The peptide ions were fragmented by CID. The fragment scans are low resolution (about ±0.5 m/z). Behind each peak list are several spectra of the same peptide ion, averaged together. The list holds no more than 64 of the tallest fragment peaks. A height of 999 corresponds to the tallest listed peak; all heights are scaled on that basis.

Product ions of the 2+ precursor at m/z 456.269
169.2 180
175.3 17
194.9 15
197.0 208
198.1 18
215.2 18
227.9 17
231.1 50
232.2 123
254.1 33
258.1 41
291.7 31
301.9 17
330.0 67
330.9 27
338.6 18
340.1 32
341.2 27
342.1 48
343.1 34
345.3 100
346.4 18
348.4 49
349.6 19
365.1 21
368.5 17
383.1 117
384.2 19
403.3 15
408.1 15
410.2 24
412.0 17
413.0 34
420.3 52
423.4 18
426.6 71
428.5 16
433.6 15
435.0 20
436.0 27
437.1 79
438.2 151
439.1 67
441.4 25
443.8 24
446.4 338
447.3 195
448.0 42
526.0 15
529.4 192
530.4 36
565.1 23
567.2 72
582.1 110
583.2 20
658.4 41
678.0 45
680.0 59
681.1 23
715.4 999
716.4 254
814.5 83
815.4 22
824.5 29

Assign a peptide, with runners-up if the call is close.
PVGEALLGR
Estimated confidence: 99%
Other contenders: none in contention

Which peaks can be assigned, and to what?
169.2 a2, 197.0 b2, 232.2 y2, 254.1 b3, 345.3 y3, 365.1 b4-H2O, 383.1 b4, 384.2 b4+i, 529.4 y5, 530.4 y5+i, 567.2 b6, 658.4 y6, 715.4 y7, 716.4 y7+i, 814.5 y8, 815.4 y8+i

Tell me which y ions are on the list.
y2, y3, y5, y6, y7 and y8.